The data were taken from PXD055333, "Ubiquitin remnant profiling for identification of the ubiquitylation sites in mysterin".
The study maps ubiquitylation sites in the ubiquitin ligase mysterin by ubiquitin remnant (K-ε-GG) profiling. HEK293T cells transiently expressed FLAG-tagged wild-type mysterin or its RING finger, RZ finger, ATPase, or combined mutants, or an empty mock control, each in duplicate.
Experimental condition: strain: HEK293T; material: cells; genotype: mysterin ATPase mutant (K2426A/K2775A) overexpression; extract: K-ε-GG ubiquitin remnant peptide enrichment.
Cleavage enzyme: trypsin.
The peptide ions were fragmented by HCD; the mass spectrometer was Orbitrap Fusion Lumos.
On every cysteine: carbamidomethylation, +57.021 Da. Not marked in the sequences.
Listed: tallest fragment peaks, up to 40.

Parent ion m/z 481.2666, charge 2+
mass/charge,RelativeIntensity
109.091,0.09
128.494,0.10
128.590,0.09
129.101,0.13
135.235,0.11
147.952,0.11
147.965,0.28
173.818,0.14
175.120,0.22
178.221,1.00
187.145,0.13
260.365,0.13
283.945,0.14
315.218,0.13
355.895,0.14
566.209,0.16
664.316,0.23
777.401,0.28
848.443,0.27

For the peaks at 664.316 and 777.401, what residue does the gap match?
They sit 113.085 apart, and that matches leucine or isoleucine (L/I) (residue mass 113.084).

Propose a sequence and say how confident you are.
IAIK(gg)SCR
Est. probability: 99%

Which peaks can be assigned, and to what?
y5 at 777.40 | y6 at 848.44 | y4 at 664.32 | y1 at 175.12

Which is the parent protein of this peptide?
Inhibitor of nuclear factor kappa-B kinase subunit alpha (CHUK, O15111), residues 41 to 47.

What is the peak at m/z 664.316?
The peak at m/z 664.316 is the ion y4, which here means the last 4 residues (KSCR), charge 1+.

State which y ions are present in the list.
y1, y4, y5 and y6.